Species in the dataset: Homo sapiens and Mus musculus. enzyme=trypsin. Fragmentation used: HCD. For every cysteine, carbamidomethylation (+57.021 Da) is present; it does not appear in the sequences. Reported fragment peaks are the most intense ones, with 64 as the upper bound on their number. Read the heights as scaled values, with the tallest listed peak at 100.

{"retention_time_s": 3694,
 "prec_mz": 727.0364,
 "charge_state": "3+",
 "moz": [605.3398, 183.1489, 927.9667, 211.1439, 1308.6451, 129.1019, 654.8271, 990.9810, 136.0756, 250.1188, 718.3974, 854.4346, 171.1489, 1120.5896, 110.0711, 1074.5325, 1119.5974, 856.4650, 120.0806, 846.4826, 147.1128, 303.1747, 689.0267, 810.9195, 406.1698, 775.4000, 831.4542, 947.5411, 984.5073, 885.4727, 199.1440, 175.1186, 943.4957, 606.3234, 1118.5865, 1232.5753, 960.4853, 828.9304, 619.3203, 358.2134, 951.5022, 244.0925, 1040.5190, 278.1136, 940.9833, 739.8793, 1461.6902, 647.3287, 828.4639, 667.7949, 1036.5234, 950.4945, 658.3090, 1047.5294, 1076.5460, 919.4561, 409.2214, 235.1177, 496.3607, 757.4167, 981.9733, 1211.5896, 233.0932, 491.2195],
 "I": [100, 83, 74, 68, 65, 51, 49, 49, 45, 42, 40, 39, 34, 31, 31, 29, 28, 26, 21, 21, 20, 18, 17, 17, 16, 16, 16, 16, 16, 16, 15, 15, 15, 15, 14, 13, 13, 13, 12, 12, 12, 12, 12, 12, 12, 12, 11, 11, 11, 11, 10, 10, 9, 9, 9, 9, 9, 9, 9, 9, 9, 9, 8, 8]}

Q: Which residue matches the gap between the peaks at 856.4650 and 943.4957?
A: For a gap of 87.0307, the match is serine (S), with residue mass 87.0320.

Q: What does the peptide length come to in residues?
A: A total of 18 residues.

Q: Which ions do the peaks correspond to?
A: 175.1186 = y1 +R, 409.2214 = y3 +SF, 605.3398 = y5 +PV, 303.1747 = y5++, 846.4826 = y7 +QL, 947.5411 = y8 +T, 990.9810 = y16++, 1040.5190 = y17++ +V, 199.1440 = b2 +VV, 856.4650 = b7, 943.4957 = b8 +S, 1232.5753 = b10 +CE, 1461.6902 = b12 +TQ, 828.4639 = y7-H2O, 981.9733 = y16-H2O++, 658.3090 = b11-H2O++, 171.1489 = a2, 120.0806 = imm. F

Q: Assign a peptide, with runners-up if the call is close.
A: VVSDRWLSCETQLPVSFR, probability 99%
Another precursor seems to contribute: IPIFSAAGLPHNEIAAQICR, charge 3, m/z 726.72; its peaks: 211.1439 = b2, 647.3287 = y5, 831.4542 = y7, 1074.5325 = y9, 1211.5896 = y10, 1308.6451 = y11